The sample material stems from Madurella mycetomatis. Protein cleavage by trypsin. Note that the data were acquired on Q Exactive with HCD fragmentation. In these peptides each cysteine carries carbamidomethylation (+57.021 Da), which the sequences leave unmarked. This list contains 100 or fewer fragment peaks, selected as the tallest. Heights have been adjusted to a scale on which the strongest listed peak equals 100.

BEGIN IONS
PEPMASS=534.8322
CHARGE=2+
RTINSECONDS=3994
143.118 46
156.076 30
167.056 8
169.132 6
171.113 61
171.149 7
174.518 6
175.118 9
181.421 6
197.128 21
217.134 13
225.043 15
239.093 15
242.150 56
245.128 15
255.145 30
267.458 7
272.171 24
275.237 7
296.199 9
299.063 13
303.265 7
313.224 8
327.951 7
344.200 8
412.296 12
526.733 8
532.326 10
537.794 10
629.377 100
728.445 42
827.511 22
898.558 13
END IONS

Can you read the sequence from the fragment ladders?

The neutral mass of the precursor (m/z 534.8322, 2+) is 1067.650 Da.

We read the y series from the C-terminus, starting from water plus a proton (19.018):
y1 175.118: +156.100 = R
y2 272.171: +97.053 = P
y4 532.326: +260.155 = perhaps F + L/I (order unknown)
y5 629.377: +97.051 = P
y6 728.445: +99.068 = V
y7 827.511: +99.066 = V
y8 898.558: +71.047 = A
Taking the last y ion from MH+ leaves 170.10 = perhaps A + V, or G + L/I (order unknown)

The b series goes from the N-terminus, and its starting value is a proton (1.007):
b2 171.113: +170.106 = perhaps A + V, or G + L/I (order unknown)
b3 242.150: +71.037 = A

Combined: [gap 170.106]AVVP[gap 260.155]PR. These steps give only the mass of each gap.

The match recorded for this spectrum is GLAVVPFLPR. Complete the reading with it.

GL accounts for the 170.106 gap (calc. 170.106).
FL accounts for the 260.155 gap (calc. 260.152).
Calculated mass 1067.649 Da; observed 1067.650 Da.

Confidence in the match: 0.99
Peaks accounted for: 143.118 -> a2 | 169.132 -> internal VP-CO | 171.113 -> b2 | 175.118 -> y1 | 197.128 -> internal VP | 217.134 -> internal PF-CO | 242.150 -> b3 | 245.128 -> internal PF | 255.145 -> y2-NH3 | 272.171 -> y2 | 296.199 -> internal VVP | 532.326 -> y4 | 629.377 -> y5 | 728.445 -> y6 | 827.511 -> y7 | 898.558 -> y8